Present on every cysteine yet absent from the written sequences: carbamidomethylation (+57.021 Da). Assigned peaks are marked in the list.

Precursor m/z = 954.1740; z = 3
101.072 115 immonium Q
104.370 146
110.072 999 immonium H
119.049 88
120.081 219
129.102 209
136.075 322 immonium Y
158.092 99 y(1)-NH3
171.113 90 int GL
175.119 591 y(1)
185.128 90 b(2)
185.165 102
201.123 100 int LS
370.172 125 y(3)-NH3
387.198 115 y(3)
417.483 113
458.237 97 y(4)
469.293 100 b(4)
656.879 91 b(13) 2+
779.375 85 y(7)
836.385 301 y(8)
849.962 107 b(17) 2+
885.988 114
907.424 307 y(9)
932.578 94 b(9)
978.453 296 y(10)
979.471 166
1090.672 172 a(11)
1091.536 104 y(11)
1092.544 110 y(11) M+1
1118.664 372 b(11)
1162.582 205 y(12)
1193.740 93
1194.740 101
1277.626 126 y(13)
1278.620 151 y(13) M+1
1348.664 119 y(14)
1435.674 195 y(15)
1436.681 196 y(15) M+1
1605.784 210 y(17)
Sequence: IAQRPGPLVSVHGLSADALAAGASYAPDR
Confidence: 0.99
Alternatives: -
Modifications: none | Chemical formula: C125H202N38O39 | Mass error: +0.4 ppm | Intensity explained: 82% | Backbone bonds with an ion: 18 of 28 | From protein: Bifunctional protein PutA (L490_1821, A0ABR4RCS8) | Residues: 1221-1249 | Species: Bordetella bronchiseptica | Observed mass: 2859.500 Da

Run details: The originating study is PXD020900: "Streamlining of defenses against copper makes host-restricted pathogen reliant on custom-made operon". Organism of origin: Bordetella bronchiseptica. For digestion, trypsin was used. The instrument was Q Exactive.